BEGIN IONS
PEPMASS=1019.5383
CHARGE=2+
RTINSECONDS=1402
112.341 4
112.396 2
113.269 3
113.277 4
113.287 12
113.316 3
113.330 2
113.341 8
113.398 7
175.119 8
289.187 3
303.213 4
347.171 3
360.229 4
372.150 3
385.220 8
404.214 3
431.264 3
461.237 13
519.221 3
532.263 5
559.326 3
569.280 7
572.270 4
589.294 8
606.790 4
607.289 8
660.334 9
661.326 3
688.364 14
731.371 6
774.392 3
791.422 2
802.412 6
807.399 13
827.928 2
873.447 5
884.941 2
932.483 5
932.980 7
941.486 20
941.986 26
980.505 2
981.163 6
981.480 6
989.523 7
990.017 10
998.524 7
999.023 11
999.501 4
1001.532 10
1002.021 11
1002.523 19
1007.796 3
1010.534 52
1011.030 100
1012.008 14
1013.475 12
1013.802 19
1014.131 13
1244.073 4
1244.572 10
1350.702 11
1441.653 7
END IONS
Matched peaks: 175.119 -> y(1), 385.220 -> b(3), 532.263 -> y(4), 688.364 -> y(5), 884.941 -> y(14)²⁺, 932.483 -> b(15)²⁺, 932.980 -> b(15)²⁺ 13C, 1010.534 -> p-H2O²⁺, 1011.030 -> p-NH3²⁺, 1350.702 -> b(11)
Possible identities: {"LRDKGYIEFLDRGHYR": "fairly confident"}
Modifications: none; Calculated monoisotopic mass: 2037.0544 Da; Precursor mass error: +3.7 ppm; Backbone bonds with an ion: 5 of 15; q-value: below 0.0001; Protein match: Type II site-specific deoxyribonuclease (Amuc_1564, B2ULJ8); Protein's organism: Akkermansia muciniphila

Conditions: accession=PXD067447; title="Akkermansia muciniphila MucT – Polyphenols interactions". The biological source of the sample is Akkermansia muciniphila ATCC BAA-835. Conditions of this sample: strain: MucT (ATCC BAA-835); material: cells; medium: basal medium; treatment: vehicle control; time: 21 h. Digestion: trypsin. MS/MS on Orbitrap Exploris 480, fragmentation by HCD.